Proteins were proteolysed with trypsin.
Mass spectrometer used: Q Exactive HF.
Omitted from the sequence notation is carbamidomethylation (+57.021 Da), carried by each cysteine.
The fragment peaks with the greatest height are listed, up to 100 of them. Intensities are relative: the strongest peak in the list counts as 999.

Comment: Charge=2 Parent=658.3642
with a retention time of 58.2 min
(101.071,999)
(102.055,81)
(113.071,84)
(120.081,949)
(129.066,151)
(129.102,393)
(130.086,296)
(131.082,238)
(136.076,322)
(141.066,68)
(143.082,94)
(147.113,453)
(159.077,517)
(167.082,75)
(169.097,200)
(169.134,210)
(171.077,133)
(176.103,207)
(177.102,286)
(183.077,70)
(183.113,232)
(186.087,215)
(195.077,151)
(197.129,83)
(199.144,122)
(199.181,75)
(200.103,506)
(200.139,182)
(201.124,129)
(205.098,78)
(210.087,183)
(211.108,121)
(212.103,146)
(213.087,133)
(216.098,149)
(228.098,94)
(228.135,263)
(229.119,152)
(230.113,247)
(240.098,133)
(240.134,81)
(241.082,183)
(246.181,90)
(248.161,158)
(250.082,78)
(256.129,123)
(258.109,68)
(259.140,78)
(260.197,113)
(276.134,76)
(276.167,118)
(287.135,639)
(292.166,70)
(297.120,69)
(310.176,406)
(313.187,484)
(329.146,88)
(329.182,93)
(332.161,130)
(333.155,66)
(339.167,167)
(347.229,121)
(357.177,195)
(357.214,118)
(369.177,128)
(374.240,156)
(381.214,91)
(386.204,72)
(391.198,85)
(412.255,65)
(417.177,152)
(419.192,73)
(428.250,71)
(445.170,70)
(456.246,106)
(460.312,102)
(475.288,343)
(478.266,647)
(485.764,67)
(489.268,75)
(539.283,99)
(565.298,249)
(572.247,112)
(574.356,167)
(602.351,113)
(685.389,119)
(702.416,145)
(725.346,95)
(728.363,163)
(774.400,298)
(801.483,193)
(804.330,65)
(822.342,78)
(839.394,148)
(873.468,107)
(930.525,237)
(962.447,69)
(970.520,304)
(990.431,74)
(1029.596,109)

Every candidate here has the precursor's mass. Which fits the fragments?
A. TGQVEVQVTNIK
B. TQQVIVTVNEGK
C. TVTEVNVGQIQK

A.

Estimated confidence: confident, 99%
What each peak is: 101.071 is immonium Q, 287.135 is b3, 159.077 is b2, 147.113 is y1, 129.102 is y1-H2O, 475.288 is y4, 130.086 is y1-NH3, 131.082 is a2, 930.525 is y8, 357.177 is int(QVE), 801.483 is y7, 339.167 is int(QVE-H2O), 574.356 is y5, 374.240 is y3, 702.416 is y6, 369.177 is b4-NH3, 685.389 is y6-NH3, 357.214 is y3-NH3, 260.197 is y2, 1029.596 is y9, 456.246 is int(QVEV), 725.346 is b7-NH3, 329.182 is int(QVT), 102.055 is immonium E, 259.140 is a3, 386.204 is b4, 428.250 is int(VQVT), 141.066 is b2-H2O